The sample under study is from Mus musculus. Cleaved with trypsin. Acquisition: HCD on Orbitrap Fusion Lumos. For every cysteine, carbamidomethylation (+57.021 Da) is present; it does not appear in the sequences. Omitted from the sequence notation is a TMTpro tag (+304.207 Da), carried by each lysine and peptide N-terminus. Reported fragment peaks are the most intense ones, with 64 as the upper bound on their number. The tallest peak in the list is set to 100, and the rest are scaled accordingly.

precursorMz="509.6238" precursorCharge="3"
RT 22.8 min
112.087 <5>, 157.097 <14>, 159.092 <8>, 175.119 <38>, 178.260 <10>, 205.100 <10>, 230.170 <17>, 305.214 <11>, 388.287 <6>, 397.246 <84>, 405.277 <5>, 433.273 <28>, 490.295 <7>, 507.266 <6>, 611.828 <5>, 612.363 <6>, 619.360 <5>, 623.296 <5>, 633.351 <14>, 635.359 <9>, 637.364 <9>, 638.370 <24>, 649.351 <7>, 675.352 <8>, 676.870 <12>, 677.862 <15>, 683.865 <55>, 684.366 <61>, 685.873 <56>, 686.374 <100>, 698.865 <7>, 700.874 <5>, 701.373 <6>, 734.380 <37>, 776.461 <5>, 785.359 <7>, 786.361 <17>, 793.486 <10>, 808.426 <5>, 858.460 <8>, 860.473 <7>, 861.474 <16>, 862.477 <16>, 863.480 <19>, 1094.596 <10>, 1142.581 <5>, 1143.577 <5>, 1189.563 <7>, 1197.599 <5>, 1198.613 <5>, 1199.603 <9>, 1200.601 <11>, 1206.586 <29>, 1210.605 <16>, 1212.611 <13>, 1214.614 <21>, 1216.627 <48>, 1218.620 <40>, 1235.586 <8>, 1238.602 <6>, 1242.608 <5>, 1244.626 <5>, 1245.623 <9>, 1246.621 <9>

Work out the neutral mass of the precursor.
Multiplying (m/z − 1.00728) by 3 gives a neutral mass of 1525.850 Da.

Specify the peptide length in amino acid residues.
7 amino acid residues.

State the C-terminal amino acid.
Arginine, symbol R.

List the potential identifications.
1. QWN(deam)GKER (firm, 98%)

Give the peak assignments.
397.25 [y4++], 175.12 [y1], 734.38 [b3], 433.27 [b1], 305.21 [cleaved tag], 1094.60 [y6], 793.49 [y4], 159.09 [imm. W], 112.09 [imm. R-NH3], 405.28 [a1], 776.46 [y4-NH3]